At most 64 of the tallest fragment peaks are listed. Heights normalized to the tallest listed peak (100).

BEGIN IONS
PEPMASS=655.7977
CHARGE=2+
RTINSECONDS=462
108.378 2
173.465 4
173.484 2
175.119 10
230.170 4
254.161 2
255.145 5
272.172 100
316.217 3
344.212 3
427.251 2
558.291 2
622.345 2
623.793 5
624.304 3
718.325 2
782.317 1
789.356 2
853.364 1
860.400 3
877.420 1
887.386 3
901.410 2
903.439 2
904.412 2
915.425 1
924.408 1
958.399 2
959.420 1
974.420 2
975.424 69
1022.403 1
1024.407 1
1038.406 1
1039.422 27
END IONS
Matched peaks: 175.119 = y1; 272.172 = y2; 344.212 = b1; 782.317 = b4; 853.364 = b5; 924.408 = b6; 1039.422 = b7; 254.161 = y2-H2O; 255.145 = y2-NH3; 558.291 = b3-CH4SO; 718.325 = b4-CH4SO; 789.356 = b5-CH4SO; 860.400 = b6-CH4SO; 975.424 = b7-CH4SO; 1022.403 = b7-NH3; 316.217 = a1; 230.170 = whole tag
Hits:
* (+229.16)-NMM(+15.99)C(+57.02)AADPR - low, 50%
* (+229.16)-NM(+15.99)MC(+57.02)AADPR - low, 45%
Protein match: Tubulin beta-1/beta-2 chain (TUBB1, P04690); Location: 298-306; Species: Chlamydomonas reinhardtii

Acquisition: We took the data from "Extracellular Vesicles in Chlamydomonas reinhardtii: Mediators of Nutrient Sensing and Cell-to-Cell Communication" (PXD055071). Sample organism: Chlamydomonas reinhardtii. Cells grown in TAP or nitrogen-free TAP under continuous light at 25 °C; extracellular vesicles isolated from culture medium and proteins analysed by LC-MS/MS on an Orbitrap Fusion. Conditions of this sample: material: extracellular vesicles from culture medium. Protein digestion was performed with trypsin. Acquired on Orbitrap Fusion with HCD.